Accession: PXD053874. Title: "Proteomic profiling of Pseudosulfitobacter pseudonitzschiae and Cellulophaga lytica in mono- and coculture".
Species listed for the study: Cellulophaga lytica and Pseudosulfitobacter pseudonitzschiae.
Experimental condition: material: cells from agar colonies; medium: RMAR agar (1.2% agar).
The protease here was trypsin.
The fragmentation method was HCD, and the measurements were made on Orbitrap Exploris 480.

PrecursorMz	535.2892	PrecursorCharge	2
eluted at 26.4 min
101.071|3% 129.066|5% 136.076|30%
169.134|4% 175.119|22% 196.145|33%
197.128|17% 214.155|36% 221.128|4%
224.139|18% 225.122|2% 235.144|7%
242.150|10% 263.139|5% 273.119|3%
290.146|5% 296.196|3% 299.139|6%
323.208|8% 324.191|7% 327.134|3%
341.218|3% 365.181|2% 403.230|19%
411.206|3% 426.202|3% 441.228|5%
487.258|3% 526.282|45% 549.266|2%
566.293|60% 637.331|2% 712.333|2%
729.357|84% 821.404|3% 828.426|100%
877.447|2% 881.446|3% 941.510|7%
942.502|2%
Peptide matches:
1) QIVYYIDR, probability 0.99
Precursor error: +3.2 ppm
Share of listed intensity explained: 86%
Cleavages seen: 7 of 7
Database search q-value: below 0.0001
Source protein: Zinc-dependent metalloprotease (Celly_0681, F0RBB3)
Fragment annotation: 101.071 -> a1+; 136.076 -> imm. Y; 175.119 -> y1+; 214.155 -> a2+; 224.139 -> b2-H2O+; 225.122 -> b2-NH3+; 235.144 -> int VY-CO; 242.150 -> b2+; 263.139 -> int VY; 273.119 -> y2-NH3+; 290.146 -> y2+; 299.139 -> int YY-CO; 323.208 -> b3-H2O+; 324.191 -> b3-NH3+; 327.134 -> int YY; 341.218 -> b3+; 365.181 -> y5++; 403.230 -> y3+; 426.202 -> int VYY; 487.258 -> b4-NH3+; 526.282 -> precursor-H2O++; 549.266 -> y4-NH3+; 566.293 -> y4+; 712.333 -> y5-NH3+; 729.357 -> y5+; 828.426 -> y6+; 877.447 -> b7-H2O+; 941.510 -> y7+